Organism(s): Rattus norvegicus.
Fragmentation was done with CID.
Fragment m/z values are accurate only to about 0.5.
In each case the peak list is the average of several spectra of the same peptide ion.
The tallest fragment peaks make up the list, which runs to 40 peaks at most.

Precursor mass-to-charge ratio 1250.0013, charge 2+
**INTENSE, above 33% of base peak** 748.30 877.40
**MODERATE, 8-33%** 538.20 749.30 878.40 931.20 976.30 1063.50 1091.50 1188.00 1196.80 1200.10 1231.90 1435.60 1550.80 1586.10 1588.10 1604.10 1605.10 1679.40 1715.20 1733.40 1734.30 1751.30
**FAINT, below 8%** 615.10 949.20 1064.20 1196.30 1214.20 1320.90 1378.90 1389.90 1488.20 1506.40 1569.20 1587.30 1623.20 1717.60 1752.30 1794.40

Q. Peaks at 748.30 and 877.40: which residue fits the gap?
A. Delta = 129.10; match: glutamate (E) (residue mass 129.04).

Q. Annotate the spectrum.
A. {"y4": 538.20, "y6": 748.30, "y7": 877.40, "y8": 976.30, "y9": 1091.50, "y12": 1435.60, "y13": 1550.80, "y14": 1679.40, "y18++": 1063.50, "b8": 949.20, "b9": 1064.20, "b15": 1751.30, "b8-H2O": 931.20, "b13-NH3": 1506.40, "b15-H2O": 1733.40, "y6 isotope": 749.30, "y7 isotope": 878.40, "b15-H2O isotope": 1734.30, "b15 isotope": 1752.30}

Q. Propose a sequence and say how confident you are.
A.
1. EPFSDEDEDDNDDVEPISEFR, 99%

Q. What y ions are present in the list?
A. y4, y6, y7, y8, y9, y12, y13, y14 and y18.

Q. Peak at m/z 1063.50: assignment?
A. m/z 1063.50, ion y18++, the last 18 residues (SDEDEDDNDDVEPISEFR), charge 2+.

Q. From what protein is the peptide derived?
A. Methylosome subunit pICln (Clns1a, Q04753), residues 92 to 112.